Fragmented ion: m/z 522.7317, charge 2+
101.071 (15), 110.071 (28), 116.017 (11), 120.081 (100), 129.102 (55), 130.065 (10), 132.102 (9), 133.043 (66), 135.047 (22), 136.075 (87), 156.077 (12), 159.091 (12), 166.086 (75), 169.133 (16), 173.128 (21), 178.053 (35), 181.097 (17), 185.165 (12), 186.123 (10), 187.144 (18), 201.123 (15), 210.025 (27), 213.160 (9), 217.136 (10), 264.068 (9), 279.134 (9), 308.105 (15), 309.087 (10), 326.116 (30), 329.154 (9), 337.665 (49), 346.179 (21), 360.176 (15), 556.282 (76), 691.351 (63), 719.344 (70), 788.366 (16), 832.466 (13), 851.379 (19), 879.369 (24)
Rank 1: GRDLNYC[Carbamidomethyl]F
Reliability: 0.95
Modifications: carbamidomethylation on C7; Elemental formula: C45H65N13O14S; Theoretical neutral mass: 1043.4495 Da; Intensity explained: 57%; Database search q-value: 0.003; Residues whose order the peaks leave open: G1-D3, L4-N5
Annotated peaks:
120.081 imm. F
133.043 imm. C(cam)
136.075 imm. Y
166.086 y1
308.105 y2-H2O
326.116 y2
329.154 b3
360.176 b6^2+
556.282 b5
691.351 a6
719.344 b6
851.379 a7
879.369 b7

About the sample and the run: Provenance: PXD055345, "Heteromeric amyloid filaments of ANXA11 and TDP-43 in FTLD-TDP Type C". The analysed material came from Homo sapiens. Sample conditions: material: prefrontal cortex, sarkosyl-insoluble filament extract; clinical group: FTLD-TDP type C; extract: sarkosyl-insoluble, chymotrypsin digest; fraction: 3. The digesting enzyme was chymotrypsin. The instrument in this experiment was Q Exactive Plus; ions were fragmented by HCD.